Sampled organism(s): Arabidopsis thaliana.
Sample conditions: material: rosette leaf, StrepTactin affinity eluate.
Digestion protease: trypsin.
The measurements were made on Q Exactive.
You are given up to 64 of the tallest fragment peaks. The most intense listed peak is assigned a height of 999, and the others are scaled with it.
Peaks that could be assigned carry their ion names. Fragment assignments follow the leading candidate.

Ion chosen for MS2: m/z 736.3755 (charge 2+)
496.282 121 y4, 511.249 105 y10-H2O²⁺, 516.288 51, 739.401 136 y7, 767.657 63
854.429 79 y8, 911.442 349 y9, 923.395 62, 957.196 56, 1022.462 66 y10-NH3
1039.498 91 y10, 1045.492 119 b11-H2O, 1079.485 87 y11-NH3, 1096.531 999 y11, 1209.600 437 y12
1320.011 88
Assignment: VYIGQGDSGVSYVK - 0.99
Chemical formula: C66H102N16O22
Calculated mass: 1470.7355 Da
Matched intensity: 89%
Cleavages seen: 7 of 13
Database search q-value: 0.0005
Stretches of unproven order: V1-Y2, S8-V10, S11-K14